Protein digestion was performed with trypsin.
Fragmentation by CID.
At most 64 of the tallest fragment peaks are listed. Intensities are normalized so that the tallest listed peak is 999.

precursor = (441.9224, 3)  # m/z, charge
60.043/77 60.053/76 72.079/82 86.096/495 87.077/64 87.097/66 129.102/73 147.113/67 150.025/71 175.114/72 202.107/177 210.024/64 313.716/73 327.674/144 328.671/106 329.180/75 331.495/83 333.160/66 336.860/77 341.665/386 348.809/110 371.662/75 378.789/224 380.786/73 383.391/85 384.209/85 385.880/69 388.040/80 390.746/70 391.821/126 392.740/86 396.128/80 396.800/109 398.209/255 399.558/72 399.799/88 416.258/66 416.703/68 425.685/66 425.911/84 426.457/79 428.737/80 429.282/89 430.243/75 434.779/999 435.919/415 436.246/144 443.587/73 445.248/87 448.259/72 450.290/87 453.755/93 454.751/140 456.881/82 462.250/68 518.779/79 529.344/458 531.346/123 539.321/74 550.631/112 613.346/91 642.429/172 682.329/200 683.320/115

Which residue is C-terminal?
R = arginine.

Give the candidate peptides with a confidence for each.
VSRSDHLLQIR
Chance of being right: 95%
Could also be: none

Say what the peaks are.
[(72.079, "imm. V"), (86.096, "imm. L/I"), (341.665, "b6 2+"), (398.209, "b7 2+"), (416.258, "y3"), (430.243, "b4"), (435.919, "p-H2O 3+"), (436.246, "p-NH3 3+"), (454.751, "b8 2+"), (518.779, "b9 2+"), (529.344, "y4"), (642.429, "y5"), (682.329, "b6")]

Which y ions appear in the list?
y3, y4 and y5.